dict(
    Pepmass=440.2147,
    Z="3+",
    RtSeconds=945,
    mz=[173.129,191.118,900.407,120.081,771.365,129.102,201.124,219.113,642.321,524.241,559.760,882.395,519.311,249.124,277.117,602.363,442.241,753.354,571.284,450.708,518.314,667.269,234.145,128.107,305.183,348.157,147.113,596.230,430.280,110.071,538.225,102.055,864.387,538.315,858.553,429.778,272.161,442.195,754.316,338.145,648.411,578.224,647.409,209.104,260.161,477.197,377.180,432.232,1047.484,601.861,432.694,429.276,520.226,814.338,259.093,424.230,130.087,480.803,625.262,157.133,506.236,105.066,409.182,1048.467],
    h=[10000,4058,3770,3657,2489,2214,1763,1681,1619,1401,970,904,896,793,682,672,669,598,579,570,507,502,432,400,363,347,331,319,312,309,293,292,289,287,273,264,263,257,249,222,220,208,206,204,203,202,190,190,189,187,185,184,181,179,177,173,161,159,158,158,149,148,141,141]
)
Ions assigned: y1 (147.11) | y2 (234.15) | y3 (305.18) | y4 (442.24) | y5 (571.28) | y6 (642.32) | y7 (771.37) | y8 (900.41) | y8++ (450.71) | y9 (1047.48) | y9++ (524.24) | y10++ (559.76) | b2 (201.12) | b3 (272.16) | y1-H2O (129.10) | y1-NH3 (130.09) | y4-H2O (424.23) | y7-H2O (753.35) | y7-H2O++ (377.18) | y8-H2O (882.40) | y8-NH3++ (442.20) | a2 (173.13) | int. AF-CO (191.12) | int. HA (209.10) | int. AF (219.11) | int. FE-CO (249.12) | int. EE (259.09) | int. FE (277.12) | int. AEH (338.15) | int. AFE (348.16) | int. AEHA (409.18) | int. AFEE (477.20) | Imm-E (102.06) | Imm-H (110.07) | Imm-F (120.08)
ID: SIAFEEAEHASK, high
Mods: none
Intensity explained: 84%
Cleavages seen: 10 of 11
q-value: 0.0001
Species: Methanococcus maripaludis
Neutral mass: 1317.622 Da
Order not fixed by the main ion series: S1-I2

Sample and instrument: Species in the dataset: Nitratidesulfovibrio vulgaris str. Hildenborough and Methanococcus maripaludis S2. Recorded for this sample: treatment: monoculture; material: whole cells; medium: CCMA medium, anaerobic, 37 °C; time: stationary phase. The digestion used trypsin. The spectra come from Orbitrap Exploris 480, and fragmentation was by HCD.